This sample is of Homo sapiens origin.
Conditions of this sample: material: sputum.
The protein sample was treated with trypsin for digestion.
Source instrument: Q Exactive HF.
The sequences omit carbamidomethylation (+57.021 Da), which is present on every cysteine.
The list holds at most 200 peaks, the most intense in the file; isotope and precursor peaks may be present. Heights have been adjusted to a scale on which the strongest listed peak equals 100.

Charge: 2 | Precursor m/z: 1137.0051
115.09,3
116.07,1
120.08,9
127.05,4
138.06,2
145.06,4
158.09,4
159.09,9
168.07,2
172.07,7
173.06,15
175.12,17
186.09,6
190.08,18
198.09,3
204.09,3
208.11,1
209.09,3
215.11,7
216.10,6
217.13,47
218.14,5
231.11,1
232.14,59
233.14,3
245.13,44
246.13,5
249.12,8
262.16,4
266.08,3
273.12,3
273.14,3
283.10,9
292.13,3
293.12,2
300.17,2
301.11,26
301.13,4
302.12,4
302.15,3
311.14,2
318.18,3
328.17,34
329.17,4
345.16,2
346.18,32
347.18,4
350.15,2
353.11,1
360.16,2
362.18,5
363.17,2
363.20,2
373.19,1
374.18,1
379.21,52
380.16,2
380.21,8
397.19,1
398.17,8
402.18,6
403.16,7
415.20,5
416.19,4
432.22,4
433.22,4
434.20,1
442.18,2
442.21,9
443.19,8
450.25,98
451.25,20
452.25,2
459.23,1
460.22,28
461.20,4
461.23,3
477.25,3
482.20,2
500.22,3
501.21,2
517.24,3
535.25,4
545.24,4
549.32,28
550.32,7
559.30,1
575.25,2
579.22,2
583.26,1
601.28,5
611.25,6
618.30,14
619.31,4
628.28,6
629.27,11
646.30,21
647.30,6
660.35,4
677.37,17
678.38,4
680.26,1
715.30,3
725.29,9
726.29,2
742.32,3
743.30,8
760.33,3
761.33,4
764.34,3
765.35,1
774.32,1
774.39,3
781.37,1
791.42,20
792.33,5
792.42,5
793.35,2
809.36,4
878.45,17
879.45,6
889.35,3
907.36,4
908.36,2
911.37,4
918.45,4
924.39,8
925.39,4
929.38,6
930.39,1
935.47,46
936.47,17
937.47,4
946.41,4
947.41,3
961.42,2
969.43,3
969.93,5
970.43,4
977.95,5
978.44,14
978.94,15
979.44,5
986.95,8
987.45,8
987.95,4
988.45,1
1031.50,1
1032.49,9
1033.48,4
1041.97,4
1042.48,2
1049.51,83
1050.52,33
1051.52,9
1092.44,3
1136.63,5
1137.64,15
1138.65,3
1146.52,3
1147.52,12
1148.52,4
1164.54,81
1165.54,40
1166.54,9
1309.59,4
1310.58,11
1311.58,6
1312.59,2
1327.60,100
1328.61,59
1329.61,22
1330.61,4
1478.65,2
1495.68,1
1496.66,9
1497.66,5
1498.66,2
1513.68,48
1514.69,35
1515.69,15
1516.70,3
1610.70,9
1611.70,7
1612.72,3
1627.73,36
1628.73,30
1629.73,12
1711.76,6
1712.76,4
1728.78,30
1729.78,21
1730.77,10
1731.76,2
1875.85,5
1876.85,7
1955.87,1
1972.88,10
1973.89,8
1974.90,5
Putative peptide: DGQPFTNWYDNGSNQVAFGR
Probability: 99%
Molecular formula: C100H137N29O33
Theoretical neutral mass: 2271.9934 Da
Mass error: +1.0 ppm
Share of listed intensity explained: 86%
Measured neutral mass: 2271.996 Da
Fragment assignments: 1327.60 (y12+), 450.25 (y4+), 1049.51 (y10+), 1164.54 (y11+), 232.14 (y2+), 1328.61 (y12+ isotope), 379.21 (y3+), 1513.68 (y13+), 217.13 (internal PF-CO), 935.47 (y9+), 245.13 (internal PF), 1165.54 (y11+ isotope), 1627.73 (y14+), 1514.69 (y13+ isotope), 328.17 (internal PFT-H2O), 1050.52 (y10+ isotope), 346.18 (internal PFT), 1728.78 (y15+), 1628.73 (y14+ isotope), 549.32 (y5+), 460.22 (internal PFTN), 301.11 (b3+), 1329.61 (y12+ 2nd isotope), 1729.78 (y15+ isotope), 646.30 (internal PFTNW), 791.42 (y7+), 451.25 (y4+ isotope), 936.47 (y9+ isotope), 175.12 (y1+), 677.37 (y6+), 878.45 (y8+), 978.94 (y17-NH3++ isotope), 1515.69 (y13+ 2nd isotope), 173.06 (b2+), 978.44 (y17-NH3++), 1629.73 (y14+ 2nd isotope), 1147.52 (y11-NH3+), 1310.58 (y12-NH3+), 1730.77 (y15+ 2nd isotope), 1972.88 (y17+), 120.08 (F immonium), 1496.66 (y13-NH3+), 1032.49 (y10-NH3+), 1610.70 (y14-NH3+), 1166.54 (y11+ 2nd isotope), 1051.52 (y10+ 2nd isotope), 283.10 (b3-H2O+), 159.09 (W immonium), 1973.89 (y17+ isotope), 986.95 (y17++), 249.12 (internal FT), 398.17 (b4+), 987.45 (y17++ isotope), 743.30 (b7-NH3+), 380.21 (y3+ isotope), 1876.85 (y16+ isotope), 172.07 (internal NG), 1611.70 (y14-NH3+ isotope), 215.11 (y2-NH3+), 550.32 (y5+ isotope), 402.18 (internal TNW), 628.28 (b6-H2O+), 879.45 (y8+ isotope), 647.30 (internal PFTNW isotope), 186.09 (internal GQ), 216.10 (internal TN), 929.38 (b8-NH3+), 1311.58 (y12-NH3+ isotope), 1974.90 (y17+ 2nd isotope), 792.42 (y7+ isotope), 1875.85 (y16+), 977.95 (y17-H2O++), 979.44 (y17-NH3++ 2nd isotope), 246.13 (internal PF isotope), 1497.66 (y13-NH3+ isotope), 362.18 (y3-NH3+), 218.14 (internal PF-CO isotope), 946.41 (b8+), 347.18 (internal PFT isotope), 1041.97 (y18-H2O++), 1309.59 (y12-H2O+), 145.06 (a2+), 158.09 (y1-NH3+), 329.17 (internal PFT-H2O isotope), 1148.52 (y11-NH3+ isotope), 545.24 (b5+), 918.45 (y9-NH3+), 301.13 (internal NW), 678.38 (y6+ isotope), 987.95 (y17++ 2nd isotope), 1330.61 (y12+ 3rd isotope), 937.47 (y9+ 2nd isotope), 660.35 (y6-NH3+), 302.12 (b3+ isotope), 433.22 (y4-NH3+), 809.36 (internal PFTNWY), 233.14 (y2+ isotope), 742.32 (b7-H2O+), 273.12 (a3+), 1146.52 (y11-H2O+), 760.33 (b7+), 273.14 (internal NW-CO), 1092.44 (b9-NH3+), 947.41 (b8+ isotope), 1516.70 (y13+ 3rd isotope), 198.09 (internal TN-H2O), 318.18 (internal VAF), 517.24 (a5+), 774.39 (y7-NH3+), 380.16 (b4-H2O+), 1731.76 (y15+ 3rd isotope), 1498.66 (y13-NH3+ 2nd isotope), 452.25 (y4+ 2nd isotope), 350.15 (internal WY), 579.22 (internal NWYD), 345.16 (internal FTN-H2O), 363.17 (internal FTN), 1042.48 (y18-H2O++ isotope), 1312.59 (y12-NH3+ 2nd isotope), 373.19 (internal QPF), 231.11 (internal FT-H2O), 988.45 (y17++ 3rd isotope), 1955.87 (y17-NH3+), 1495.68 (y13-H2O+), 1031.50 (y10-H2O+)